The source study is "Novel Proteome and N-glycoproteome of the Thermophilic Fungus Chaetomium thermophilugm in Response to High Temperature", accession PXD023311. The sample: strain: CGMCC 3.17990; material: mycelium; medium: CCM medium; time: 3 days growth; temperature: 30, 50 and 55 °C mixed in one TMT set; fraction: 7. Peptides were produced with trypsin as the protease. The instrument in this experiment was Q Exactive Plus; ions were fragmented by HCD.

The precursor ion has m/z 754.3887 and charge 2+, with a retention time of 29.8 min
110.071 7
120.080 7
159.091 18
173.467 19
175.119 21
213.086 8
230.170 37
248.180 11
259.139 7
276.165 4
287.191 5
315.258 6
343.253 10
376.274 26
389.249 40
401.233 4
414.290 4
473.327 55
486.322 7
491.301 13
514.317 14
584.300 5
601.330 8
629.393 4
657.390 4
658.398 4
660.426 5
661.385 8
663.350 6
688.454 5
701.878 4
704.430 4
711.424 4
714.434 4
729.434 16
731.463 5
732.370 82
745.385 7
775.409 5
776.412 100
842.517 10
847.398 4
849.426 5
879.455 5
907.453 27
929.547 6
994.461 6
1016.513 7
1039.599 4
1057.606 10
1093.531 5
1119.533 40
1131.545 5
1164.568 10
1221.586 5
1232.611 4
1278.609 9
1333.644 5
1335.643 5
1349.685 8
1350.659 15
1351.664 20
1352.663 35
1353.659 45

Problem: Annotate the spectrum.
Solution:
120.080	immonium F
175.119	y1
213.086	int. PD
230.170	cleaved tag
259.139	y2-NH3
276.165	y2
287.191	b1
389.249	y3
401.233	b3
486.322	a4
514.317	b4
584.300	y5-NH3
601.330	y5
661.385	b5
732.370	y6
745.385	precursor-H2O++
776.412	b6
847.398	y7
879.455	a7
907.453	b7
994.461	y8
1119.533	b9
1164.568	y10
1221.586	y11
1232.611	b10

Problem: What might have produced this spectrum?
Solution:
#1 (+229.16)-GGGLFDMPDLTR - 99%

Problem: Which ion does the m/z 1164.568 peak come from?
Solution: For m/z 1164.568, the assignment is y10: the last 10 residues (GLFDMPDLTR), charge 1+.

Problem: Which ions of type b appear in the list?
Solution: b1, b3, b4, b5, b6, b7, b9 and b10.

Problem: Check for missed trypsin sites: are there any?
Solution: No, none.